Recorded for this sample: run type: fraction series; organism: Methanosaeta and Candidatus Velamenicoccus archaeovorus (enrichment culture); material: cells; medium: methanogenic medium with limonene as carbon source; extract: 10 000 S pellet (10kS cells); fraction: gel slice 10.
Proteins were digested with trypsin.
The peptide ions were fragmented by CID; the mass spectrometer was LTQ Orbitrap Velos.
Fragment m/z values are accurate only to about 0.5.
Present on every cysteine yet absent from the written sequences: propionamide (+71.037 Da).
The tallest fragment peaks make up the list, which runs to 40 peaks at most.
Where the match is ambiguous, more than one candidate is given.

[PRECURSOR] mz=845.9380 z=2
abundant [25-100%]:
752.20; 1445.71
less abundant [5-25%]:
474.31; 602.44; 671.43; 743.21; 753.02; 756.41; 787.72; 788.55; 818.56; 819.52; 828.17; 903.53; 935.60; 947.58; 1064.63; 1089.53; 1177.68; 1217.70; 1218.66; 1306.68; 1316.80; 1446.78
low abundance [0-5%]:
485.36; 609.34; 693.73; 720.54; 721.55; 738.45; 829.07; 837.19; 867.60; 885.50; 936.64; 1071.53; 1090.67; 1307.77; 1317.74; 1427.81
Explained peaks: y4+ 474.31; y5+ +Q 602.44; y6+ +W 788.55; y7+ +F 935.60; y8+ +E 1064.63; y9+ +L 1177.68; y10+ +E 1306.68; y12++ +PV 752.20; b7+ 756.41; b8+ +F 903.53; b9+ +W 1089.53; b10+ +Q 1217.70; b11+ +V 1316.80; b12+ +E 1445.71; b13++ +K 787.72; b6-H2O+ 609.34; b7-H2O+ 738.45; b8-H2O+ 885.50; b9-H2O+ 1071.53; b12-H2O+ 1427.81; precursor-H2O++ 837.19; y7+ 13C 936.64; b9+ 13C 1090.67; b10+ 13C 1218.66; y10+ 13C 1307.77; b11+ 13C 1317.74; b12+ 13C 1446.78
Candidate: STPVELEFWQVEKV
Posterior probability: 99%
Formula: C79H119N17O24
Monoisotopic mass: 1689.8614 Da
Share of listed intensity explained: 80%
Bonds covered: 11 of 13